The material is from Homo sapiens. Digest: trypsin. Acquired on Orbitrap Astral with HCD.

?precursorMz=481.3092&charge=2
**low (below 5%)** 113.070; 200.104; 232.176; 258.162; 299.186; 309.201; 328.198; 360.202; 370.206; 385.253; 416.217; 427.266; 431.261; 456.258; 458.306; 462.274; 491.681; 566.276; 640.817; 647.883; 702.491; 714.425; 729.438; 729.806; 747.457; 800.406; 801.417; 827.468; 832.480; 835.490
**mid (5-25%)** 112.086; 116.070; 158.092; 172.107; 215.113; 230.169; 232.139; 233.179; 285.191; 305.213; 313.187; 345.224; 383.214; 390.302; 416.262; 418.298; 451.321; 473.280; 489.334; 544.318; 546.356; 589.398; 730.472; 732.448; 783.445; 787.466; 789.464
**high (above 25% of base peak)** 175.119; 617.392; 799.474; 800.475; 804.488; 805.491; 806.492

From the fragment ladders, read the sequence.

Precursor record: m/z 481.3092 | charge 2+ | neutral mass 960.604 Da.

y series, reading in from the C-terminus, initial value water plus a proton (19.018):
y1 175.119: +156.101 = R
y2 232.139: +57.020 = G
y3 345.224: +113.085 = L/I
y4 416.262: +71.038 = A
y5 473.280: +57.018 = G
y6 544.318: +71.038 = A
From the final y ion to the whole peptide (MH+): 417.29 = L/I with the terminal +304.21

b series, N-terminal residue first, counted from a proton (1.007):
b1 418.298: +417.291 = L/I with the terminal +304.21
b2 489.334: +71.036 = A
b3 546.356: +57.022 = G
b4 617.392: +71.036 = A
b5 730.472: +113.080 = L/I
The whole peptide (MH+ - H2O) lies 213.13 above the last b ion, matching a gap that could be G + R, or N + V

For the matched peptide, (+304.21)-LAGALGR, the calculated mass is 960.604 Da. Note that the steps do not separate L from I.

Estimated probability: 0.99
Marked peaks: 175.119 (y1), 232.139 (y2), 345.224 (y3), 416.262 (y4), 473.280 (y5), 544.318 (y6), 418.298 (b1), 489.334 (b2), 546.356 (b3), 617.392 (b4), 730.472 (b5), 158.092 (y1-NH3), 215.113 (y2-NH3), 328.198 (y3-NH3), 456.258 (y5-NH3), 390.302 (a1), 589.398 (a4), 200.104 (int AGA), 313.187 (int AGAL), 112.086 (immonium R-NH3), 305.213 (tag ion)